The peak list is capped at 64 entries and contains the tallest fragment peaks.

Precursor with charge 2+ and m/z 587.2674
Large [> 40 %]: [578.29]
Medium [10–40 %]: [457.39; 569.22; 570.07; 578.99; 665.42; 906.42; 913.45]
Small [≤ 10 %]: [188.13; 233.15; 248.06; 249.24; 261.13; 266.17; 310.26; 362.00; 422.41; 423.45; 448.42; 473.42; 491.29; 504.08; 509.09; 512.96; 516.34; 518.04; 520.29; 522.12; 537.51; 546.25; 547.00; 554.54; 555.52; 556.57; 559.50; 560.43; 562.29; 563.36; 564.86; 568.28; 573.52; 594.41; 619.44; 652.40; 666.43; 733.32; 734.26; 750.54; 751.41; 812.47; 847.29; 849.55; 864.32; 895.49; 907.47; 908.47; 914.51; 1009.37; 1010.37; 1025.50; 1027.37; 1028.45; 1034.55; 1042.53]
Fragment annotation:
m/z 310.26: y2 +YK
m/z 665.42: y6
m/z 812.47: y7 +M(ox)
m/z 913.45: y8 +T
m/z 457.39: y8^2
m/z 1042.53: y9 +E
m/z 261.13: b2 +ME
m/z 509.09: b4 +TM(ox)
m/z 864.32: b8
m/z 1027.37: b9 +Y
m/z 520.29: y4-NH3
m/z 448.42: y8-H2O^2
m/z 562.29: b5-H2O
m/z 847.29: b8-NH3
m/z 1010.37: b9-NH3
m/z 233.15: a2
m/z 578.29: precursor-H2O^2
m/z 563.36: b5-H2O M+1
m/z 666.43: y6 M+1
m/z 914.51: y8 M+1
m/z 1028.45: b9 M+1
First choice: METM(ox)AGNLYK
Probability: 0.99
PTMs: oxidation on M4 | Error: -0.3 ppm | Matched intensity: 62% | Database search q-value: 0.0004 | Residues whose order the peaks leave open: A5-L8

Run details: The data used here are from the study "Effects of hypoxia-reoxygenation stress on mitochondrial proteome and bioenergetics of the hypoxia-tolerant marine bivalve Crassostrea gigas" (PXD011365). Species of origin: Magallana gigas. The sample: material: gill mitochondria. Digestion: trypsin. Precursors were fragmented using CID. Expect fragment mass errors of up to 0.5 m/z.